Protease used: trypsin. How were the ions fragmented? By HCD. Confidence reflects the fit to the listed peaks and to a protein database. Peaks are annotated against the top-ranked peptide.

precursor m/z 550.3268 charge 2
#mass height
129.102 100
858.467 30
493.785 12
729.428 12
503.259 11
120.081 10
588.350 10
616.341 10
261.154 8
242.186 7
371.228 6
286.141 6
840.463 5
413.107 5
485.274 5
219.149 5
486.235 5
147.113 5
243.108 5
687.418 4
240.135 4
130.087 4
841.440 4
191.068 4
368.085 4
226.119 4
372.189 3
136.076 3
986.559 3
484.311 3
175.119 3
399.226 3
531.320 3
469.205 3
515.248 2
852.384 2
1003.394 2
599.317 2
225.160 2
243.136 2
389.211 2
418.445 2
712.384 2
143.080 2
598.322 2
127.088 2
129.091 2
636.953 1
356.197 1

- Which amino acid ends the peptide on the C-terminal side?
  Lysine, written K.

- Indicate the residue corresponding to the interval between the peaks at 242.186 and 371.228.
  Observed difference: 129.042. Matching residue: glutamate (E). Residue mass: 129.043.

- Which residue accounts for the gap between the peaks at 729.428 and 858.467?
  The observed gap, 129.039, agrees with the residue mass of glutamate (E), 129.043.

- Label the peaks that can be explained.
  - y(1), 147.113
- y(2), 261.154
- y(3), 389.211
- y(4), 503.259
- y(5), 616.341
- y(6), 729.428
- y(7), 858.467
- y(8), 986.559
- y(8)^2, 493.785
- b(2), 242.186
- b(3), 371.228
- b(4), 484.311
- y(1)-18, 129.102
- y(1)-17, 130.087
- y(3)-17, 372.189
- y(4)-17, 486.235
- y(5)-17, 599.317
- y(7)-18, 840.463
- y(7)-17, 841.440
- y(8)-17^2, 485.274
- b(2)-17, 225.160
- internal NQ, 243.108

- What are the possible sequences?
  IKELINQNK, probability 99%

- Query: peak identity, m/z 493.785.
  The peak at m/z 493.785 comes from y(8)^2, that is, the last 8 residues (KELINQNK), charge 2+.